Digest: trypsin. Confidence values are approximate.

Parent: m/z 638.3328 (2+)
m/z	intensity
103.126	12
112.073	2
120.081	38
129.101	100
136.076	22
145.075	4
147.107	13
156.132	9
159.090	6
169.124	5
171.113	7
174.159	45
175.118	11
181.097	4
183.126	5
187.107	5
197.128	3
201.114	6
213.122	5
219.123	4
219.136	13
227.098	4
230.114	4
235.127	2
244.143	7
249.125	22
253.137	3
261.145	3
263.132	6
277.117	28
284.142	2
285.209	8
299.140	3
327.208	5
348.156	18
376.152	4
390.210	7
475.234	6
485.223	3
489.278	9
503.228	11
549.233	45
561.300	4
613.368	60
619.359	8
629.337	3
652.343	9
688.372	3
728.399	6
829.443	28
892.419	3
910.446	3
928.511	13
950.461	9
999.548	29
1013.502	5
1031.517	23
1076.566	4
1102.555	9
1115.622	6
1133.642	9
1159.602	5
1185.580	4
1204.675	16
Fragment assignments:
- immonium F, 120.081
- y1, 175.118
- a2, 249.125
- b2, 277.117
- b3, 348.156
- y5, 613.368
- y6, 728.399
- y7, 829.443
- y8, 928.511
- y9, 999.548
First choice: FEAVTDPEVIR
Assignment confidence: 99%
Modified residues: none; Elemental formula: C57H90N14O19; Mass error: +0.3 ppm; Share of listed intensity explained: 33%; Bond coverage: 6 of 10; Observed mass: 1274.651 Da; Residues whose order the peaks leave open: F1-E2, P7-I10